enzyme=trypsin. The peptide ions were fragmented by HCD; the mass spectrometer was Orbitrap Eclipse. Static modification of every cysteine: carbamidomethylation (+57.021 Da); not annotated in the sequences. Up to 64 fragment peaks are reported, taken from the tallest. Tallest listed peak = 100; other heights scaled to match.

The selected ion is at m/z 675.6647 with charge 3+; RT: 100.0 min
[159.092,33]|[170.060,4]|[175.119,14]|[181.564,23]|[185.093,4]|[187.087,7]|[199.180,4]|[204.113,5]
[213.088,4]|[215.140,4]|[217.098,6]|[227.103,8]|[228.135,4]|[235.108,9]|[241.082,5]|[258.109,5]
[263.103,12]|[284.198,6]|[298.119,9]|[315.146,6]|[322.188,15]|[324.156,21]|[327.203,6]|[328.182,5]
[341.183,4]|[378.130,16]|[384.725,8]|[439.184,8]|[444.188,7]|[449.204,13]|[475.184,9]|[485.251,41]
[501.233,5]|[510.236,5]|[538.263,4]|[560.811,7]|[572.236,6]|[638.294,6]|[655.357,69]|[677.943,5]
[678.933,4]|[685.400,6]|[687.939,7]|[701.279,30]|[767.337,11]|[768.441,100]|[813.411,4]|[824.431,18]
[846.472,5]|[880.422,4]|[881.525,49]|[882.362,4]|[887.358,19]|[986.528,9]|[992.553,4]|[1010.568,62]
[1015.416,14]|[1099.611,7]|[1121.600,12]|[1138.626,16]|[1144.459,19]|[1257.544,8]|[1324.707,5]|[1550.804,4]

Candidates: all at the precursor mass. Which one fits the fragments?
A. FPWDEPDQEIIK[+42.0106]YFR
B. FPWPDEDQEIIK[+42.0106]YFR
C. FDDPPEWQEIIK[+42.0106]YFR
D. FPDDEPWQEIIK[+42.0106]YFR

Candidate C. Count the b and y ions that match: 14 for A, 14 for B, 22 for C and 18 for D.

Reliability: near certain
Marked peaks:
- y1+, 175.119
- y2+, 322.188
- y3+, 485.251
- y4+, 655.357
- y4++, 328.182
- y5+, 768.441
- y5++, 384.725
- y6+, 881.525
- y7+, 1010.568
- y8+, 1138.626
- y9+, 1324.707
- y11+, 1550.804
- y12++, 824.431
- b2+, 263.103
- b3+, 378.130
- b4+, 475.184
- b5+, 572.236
- b6+, 701.279
- b7+, 887.358
- b8+, 1015.416
- b9+, 1144.459
- b10+, 1257.544
- y7-H2O+, 992.553
- y8-NH3+, 1121.600
- y8-H2O++, 560.811
- a2+, 235.108
- internal DP-CO, 185.093
- internal DP, 213.088
- internal PE, 227.103
- internal QE, 258.109
- internal IK[+42.0106], 284.198
- internal WQ, 315.146
- internal PPE, 324.156
- internal DPPE, 439.184
- internal EWQ, 444.188
- internal PPEW, 510.236
- internal PPEWQ, 638.294
- internal PPEWQE, 767.337
- W immonium, 159.092